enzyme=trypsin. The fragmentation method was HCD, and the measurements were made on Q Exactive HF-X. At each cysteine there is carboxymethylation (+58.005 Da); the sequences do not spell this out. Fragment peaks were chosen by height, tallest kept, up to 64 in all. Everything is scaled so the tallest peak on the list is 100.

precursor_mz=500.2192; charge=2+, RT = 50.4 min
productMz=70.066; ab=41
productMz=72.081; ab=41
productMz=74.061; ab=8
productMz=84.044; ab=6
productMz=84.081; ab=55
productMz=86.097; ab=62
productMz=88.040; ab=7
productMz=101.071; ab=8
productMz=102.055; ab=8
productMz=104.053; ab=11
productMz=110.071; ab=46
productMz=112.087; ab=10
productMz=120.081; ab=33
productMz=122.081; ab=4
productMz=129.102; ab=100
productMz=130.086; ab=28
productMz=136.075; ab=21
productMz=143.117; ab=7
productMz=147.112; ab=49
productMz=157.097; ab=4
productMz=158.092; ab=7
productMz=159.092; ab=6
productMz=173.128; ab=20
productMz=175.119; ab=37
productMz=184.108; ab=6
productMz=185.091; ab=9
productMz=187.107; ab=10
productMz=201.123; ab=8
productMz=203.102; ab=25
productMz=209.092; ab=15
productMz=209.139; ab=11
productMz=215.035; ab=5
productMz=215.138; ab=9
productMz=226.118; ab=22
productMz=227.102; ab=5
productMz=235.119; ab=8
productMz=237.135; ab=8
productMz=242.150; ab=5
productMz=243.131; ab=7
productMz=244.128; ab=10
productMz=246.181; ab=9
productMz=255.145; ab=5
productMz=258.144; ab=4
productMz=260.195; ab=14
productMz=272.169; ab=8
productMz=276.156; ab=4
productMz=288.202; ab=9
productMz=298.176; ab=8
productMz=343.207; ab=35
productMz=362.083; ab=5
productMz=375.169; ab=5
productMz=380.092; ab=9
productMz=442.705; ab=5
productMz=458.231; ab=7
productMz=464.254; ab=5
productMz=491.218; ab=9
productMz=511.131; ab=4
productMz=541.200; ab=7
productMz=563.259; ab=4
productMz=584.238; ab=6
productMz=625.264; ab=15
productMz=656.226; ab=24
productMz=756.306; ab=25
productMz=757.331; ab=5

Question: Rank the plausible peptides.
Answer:
1. DKMCSMVK [near certain]

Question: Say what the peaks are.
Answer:
- 147.112: y1
- 246.181: y2
- 464.254: y4
- 625.264: y5
- 756.306: y6
- 442.705: y7++
- 244.128: b2
- 375.169: b3
- 129.102: y1-H2O
- 130.086: y1-NH3
- 226.118: b2-H2O
- 227.102: b2-NH3
- 88.040: a1
- 491.218: parent-H2O++
- 362.083: int. MCS-H2O
- 380.092: int. MCS
- 511.131: int. MCSM
- 72.081: imm. V
- 84.081: imm. K-NH3
- 104.053: imm. M

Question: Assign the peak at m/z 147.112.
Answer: The peak at m/z 147.112 belongs to y1, i.e. the last residue (K), charge 1+.

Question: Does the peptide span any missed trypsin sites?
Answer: The number of missed sites is 1: after K2.